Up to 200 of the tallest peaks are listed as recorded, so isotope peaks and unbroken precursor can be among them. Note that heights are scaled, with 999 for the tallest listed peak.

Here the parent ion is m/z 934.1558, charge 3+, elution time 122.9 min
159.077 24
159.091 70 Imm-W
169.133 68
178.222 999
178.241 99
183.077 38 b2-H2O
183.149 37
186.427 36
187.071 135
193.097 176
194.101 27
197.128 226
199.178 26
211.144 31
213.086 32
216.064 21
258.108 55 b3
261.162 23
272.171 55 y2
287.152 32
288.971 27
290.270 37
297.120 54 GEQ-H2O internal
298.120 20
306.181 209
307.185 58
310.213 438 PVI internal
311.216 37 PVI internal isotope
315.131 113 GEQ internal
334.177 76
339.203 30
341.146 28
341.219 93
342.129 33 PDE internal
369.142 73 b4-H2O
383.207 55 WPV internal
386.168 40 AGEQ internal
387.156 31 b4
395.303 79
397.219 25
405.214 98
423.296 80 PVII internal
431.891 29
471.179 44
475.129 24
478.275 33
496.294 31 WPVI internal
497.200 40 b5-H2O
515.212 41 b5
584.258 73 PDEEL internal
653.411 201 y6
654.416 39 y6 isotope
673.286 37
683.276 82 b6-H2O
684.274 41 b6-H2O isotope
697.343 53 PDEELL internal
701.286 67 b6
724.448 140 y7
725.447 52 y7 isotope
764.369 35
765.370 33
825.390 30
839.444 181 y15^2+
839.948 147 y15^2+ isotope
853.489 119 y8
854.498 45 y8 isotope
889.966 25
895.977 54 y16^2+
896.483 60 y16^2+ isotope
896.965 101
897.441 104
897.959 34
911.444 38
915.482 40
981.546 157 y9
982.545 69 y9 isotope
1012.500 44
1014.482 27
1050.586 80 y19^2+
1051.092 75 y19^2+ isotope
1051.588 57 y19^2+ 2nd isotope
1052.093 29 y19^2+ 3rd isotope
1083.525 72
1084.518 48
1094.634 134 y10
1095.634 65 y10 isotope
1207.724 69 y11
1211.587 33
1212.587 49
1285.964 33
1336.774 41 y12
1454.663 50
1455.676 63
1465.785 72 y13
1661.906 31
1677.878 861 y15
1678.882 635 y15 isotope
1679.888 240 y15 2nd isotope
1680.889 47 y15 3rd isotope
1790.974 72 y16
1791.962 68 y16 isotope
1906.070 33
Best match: EAGEQWPVIIPDEELLQEAPGVKPR
Confidence: 0.99
Calculated monoisotopic mass: 2799.4443 Da; Precursor mass error: +0.5 ppm; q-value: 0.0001; Protein match: Large ribosomal subunit protein mL53 (AXX17_At5g37050, A0A178UNV2); Location: 97-121; Observed mass: 2799.446 Da; Order not fixed by the main ion series: E1-G3, P7-I9, P11-D12, P20-K23, P24-R25

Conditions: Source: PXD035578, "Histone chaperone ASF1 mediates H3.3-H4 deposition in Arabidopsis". The sample was sourced from Arabidopsis thaliana. Sample details: strain: Col-0; method: IP-MS, 140 min gradient, Orbitrap. The enzyme used for digestion was trypsin. For these spectra the fragmentation method was HCD.